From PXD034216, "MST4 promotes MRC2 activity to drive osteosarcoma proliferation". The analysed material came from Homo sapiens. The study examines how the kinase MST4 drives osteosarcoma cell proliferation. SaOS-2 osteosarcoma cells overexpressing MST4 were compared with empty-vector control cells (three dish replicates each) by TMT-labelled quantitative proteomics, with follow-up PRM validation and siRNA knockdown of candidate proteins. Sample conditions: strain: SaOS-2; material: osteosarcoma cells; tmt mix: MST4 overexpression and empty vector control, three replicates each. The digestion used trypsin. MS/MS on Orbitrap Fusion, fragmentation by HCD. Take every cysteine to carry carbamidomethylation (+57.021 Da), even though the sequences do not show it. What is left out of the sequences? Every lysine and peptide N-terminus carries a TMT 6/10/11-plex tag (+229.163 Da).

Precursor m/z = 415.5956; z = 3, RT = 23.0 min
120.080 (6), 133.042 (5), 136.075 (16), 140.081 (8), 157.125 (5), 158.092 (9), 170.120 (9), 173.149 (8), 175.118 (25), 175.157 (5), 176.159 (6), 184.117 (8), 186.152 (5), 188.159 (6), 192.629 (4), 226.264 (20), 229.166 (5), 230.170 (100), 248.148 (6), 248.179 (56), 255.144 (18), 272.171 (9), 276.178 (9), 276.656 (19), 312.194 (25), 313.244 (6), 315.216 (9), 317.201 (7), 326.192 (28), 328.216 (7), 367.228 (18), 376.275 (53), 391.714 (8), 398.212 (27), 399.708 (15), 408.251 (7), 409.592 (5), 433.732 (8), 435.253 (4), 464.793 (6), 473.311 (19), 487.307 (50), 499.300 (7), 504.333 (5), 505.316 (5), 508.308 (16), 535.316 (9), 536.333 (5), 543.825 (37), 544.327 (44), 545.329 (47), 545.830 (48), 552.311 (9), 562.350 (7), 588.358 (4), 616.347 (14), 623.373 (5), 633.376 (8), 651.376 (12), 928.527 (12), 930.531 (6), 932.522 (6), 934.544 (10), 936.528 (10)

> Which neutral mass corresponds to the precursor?
Applying (m/z − 1.00728) × 3 yields 1243.765 Da.

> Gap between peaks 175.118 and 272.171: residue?
A residue mass of 97.053, that of proline (P), matches the observed gap of 97.053.

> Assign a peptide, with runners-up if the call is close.
SLGEKPR (confidence 0.99)

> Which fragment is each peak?
158.092 y1-NH3; 175.118 y1; 230.170 whole tag; 255.144 y2-NH3; 272.171 y2; 315.216 y3^2; 317.201 b1; 408.251 y5^2; 409.592 parent-H2O^3; 464.793 y6^2; 487.307 b3; 588.358 a4; 616.347 b4

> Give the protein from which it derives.
Myb-binding protein 1A (MYBBP1A, Q9BQG0), residues 627 to 633.

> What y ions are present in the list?
y1, y2, y3, y5 and y6.

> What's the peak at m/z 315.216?
The ion observed at m/z 315.216 is y3^2. It represents the last 3 residues (KPR), charge 2+.